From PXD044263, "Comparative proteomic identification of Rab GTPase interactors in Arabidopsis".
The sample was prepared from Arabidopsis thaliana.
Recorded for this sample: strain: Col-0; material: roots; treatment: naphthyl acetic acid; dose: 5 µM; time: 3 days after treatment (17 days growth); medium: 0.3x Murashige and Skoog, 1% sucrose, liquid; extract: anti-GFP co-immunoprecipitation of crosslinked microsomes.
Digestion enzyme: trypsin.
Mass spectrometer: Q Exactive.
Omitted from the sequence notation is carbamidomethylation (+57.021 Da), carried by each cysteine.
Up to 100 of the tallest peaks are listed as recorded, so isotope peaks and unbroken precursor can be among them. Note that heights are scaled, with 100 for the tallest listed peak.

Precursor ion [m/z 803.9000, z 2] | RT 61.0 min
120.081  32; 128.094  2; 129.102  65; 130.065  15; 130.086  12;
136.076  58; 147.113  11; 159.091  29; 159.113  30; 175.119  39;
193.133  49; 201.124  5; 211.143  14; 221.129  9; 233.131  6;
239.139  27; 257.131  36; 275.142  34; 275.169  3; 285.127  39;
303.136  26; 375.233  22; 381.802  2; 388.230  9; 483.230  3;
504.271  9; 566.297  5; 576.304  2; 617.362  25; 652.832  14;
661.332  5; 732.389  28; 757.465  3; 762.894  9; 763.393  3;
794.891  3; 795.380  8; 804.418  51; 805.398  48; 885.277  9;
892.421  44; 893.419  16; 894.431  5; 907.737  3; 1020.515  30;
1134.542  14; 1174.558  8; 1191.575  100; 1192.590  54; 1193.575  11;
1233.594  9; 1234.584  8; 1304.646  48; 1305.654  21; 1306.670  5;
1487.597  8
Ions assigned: 175.119 (y1); 201.124 (int SI); 239.139 (b2-CH4SO); 275.142 (a2); 285.127 (b2-H2O); 303.136 (b2); 375.233 (y3); 388.230 (a3); 504.271 (y4); 617.362 (y5); 652.832 (y11²⁺); 732.389 (y6); 794.891 (precursor-H2O²⁺); 795.380 (precursor-NH3²⁺); 892.421 (y7); 893.419 (y7 iso1); 1020.515 (y8); 1134.542 (y9); 1174.558 (y10-NH3); 1191.575 (y10); 1304.646 (y11); 1305.654 (y11 iso1)
Interpretation: [Acetyl]-M[Oxidation]LIGNKCDLESIR 0.99
Mass error: -0.0 ppm
Share of listed intensity explained: 48%
Cleavages seen: 10 of 12
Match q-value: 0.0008